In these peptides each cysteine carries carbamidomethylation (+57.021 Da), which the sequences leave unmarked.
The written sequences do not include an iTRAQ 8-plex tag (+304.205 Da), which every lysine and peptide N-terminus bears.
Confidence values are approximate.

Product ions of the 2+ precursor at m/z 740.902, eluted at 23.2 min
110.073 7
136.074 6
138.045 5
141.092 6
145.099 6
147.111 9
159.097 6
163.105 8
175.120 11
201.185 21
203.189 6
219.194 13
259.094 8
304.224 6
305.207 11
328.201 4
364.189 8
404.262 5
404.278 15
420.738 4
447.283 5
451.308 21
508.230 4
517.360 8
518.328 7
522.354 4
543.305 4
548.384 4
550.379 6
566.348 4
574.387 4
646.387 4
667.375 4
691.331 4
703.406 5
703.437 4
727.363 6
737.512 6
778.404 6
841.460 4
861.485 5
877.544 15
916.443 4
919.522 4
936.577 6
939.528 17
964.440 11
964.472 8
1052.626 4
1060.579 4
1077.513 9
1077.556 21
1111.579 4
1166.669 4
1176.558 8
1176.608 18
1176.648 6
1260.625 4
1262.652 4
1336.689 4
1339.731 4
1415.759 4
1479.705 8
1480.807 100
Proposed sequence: VLGESAGSMLGR
Certainty: 90%
Formula: C55[13C]7H109N18[15N]O20S; Cleavages seen: 6 of 11; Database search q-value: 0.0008; Measured neutral mass: 1479.789 Da; Order not fixed by the main ion series: S5-A6, G7-G11
Annotated peaks:
* 175.120 = y_1
* 964.440 = y_10
* 1077.556 = y_11
* 404.278 = b_1
* 517.360 = b_2
* 574.387 = b_3
* 703.437 = b_4
* 861.485 = b_6
* 328.201 = y_3-NH3
* 1480.807 = prec

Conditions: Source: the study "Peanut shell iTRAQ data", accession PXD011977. The biological source of the sample is Arachis hypogaea. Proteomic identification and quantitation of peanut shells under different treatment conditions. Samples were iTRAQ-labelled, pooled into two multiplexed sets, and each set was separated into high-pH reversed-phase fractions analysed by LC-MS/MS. The sample: run type: fraction series; material: shell; extract: high-pH reversed-phase peptide fraction; itraq channels: mixed treatment conditions. Proteins were cut into peptides with trypsin. Instrument of acquisition: TripleTOF 5600.